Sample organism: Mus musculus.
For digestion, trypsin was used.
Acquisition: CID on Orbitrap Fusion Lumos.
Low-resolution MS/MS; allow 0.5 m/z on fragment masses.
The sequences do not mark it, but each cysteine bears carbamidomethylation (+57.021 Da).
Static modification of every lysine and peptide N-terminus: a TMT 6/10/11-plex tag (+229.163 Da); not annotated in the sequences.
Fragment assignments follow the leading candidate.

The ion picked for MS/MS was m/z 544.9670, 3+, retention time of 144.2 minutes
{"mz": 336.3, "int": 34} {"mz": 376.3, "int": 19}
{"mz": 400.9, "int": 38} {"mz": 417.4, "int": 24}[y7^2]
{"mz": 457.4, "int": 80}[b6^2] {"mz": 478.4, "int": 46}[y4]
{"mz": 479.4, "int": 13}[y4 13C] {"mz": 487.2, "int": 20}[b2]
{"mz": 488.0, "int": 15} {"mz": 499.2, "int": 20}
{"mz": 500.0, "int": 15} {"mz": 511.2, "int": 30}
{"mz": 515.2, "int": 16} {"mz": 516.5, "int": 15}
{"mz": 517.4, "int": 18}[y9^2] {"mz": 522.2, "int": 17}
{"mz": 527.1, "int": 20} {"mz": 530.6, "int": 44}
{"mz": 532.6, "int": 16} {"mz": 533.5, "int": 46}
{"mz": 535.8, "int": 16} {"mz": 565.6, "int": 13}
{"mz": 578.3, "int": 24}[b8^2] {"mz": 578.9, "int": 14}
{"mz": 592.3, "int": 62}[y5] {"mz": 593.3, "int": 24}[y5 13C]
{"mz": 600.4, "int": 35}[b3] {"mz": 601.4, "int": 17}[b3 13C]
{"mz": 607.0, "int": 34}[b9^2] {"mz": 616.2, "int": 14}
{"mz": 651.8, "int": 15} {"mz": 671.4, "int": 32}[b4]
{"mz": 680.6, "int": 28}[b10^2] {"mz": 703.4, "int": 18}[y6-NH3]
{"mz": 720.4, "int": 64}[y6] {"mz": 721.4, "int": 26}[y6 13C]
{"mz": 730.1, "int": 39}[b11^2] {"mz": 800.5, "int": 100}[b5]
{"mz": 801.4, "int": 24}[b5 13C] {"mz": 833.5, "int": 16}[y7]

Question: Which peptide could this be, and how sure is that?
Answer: EQLAELQNGFVR
Estimated probability: 99%
Could also be: none found

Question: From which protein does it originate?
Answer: Golgin subfamily A member 2 (Golga2, Q921M4), residues 547 to 558.

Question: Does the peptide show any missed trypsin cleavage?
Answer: There are none.

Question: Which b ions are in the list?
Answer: b2, b3, b4, b5, b6, b8, b9, b10 and b11.

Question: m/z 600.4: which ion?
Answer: The peak at m/z 600.4 is assigned to b3, which represents the first 3 residues (EQL), charge 1+.